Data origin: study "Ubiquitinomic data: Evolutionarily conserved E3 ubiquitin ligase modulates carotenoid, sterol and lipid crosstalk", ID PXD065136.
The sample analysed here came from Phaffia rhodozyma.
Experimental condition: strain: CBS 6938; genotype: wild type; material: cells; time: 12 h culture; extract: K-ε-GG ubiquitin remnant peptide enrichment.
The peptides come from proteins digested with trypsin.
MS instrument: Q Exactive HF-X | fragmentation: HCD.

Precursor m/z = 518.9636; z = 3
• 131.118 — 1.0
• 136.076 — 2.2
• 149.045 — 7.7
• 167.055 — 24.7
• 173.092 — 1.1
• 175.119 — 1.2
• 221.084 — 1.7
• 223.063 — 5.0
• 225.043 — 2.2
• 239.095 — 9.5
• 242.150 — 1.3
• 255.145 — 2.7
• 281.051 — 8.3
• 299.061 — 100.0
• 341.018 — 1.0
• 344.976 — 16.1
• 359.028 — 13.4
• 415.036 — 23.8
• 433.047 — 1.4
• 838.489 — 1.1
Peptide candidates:
#1 IQAYLQAHTLIQR 0.90
Chemical formula: C70H115N21O19
Calculated mass: 1553.8678 Da
Error: +0.7 ppm
Matched intensity: 3%
Source protein: Uncharacterized protein (A0A0F7SK40)
Protein positions: 830-842
Taxon: Phaffia rhodozyma
Precursor neutral mass: 1553.869 Da
Residues the ladder does not order: I1-Q2, A3-Q6, A7-Q12
Fragment annotation: [(136.076, "imm. Y"), (175.119, "y1"), (242.150, "b2"), (838.489, "y7")]